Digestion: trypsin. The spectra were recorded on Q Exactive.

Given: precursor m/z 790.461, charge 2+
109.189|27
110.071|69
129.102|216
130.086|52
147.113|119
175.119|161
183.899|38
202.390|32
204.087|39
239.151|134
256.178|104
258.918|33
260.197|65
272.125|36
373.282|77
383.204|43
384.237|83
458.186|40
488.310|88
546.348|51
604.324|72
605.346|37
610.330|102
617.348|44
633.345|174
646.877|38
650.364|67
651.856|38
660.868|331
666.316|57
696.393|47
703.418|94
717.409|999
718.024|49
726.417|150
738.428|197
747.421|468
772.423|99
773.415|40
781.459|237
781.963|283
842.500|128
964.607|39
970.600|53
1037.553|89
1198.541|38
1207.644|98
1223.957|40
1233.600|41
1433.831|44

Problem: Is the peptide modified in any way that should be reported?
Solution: The answer is no.

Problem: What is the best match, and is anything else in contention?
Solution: VRQPEKPKEDLLK
Confidence in the match: 99%

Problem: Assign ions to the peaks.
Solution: 147.11 y1, 260.20 y2, 373.28 y3, 488.31 y4, 617.35 y5, 842.50 y7, 970.60 y8, 256.18 b2, 384.24 b3, 610.33 b5, 738.43 b6, 1207.64 b10, 604.32 b10 2+, 660.87 b11 2+, 1433.83 b12, 717.41 b12 2+, 129.10 y1-H2O, 130.09 y1-NH3, 239.15 b2-NH3, 651.86 b11-H2O 2+, 781.46 precursor-H2O 2+, 781.96 precursor-NH3 2+, 696.39 PKEDLL internal

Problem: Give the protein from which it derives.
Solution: Protein FAM83B (FAM83B, Q5T0W9, Homo sapiens), residues 693 to 705.

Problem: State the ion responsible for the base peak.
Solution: The peak at m/z 717.409 is b12 2+: the first 12 residues (VRQPEKPKEDLL), charge 2+.

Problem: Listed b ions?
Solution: b2, b3, b5, b6, b10, b11 and b12.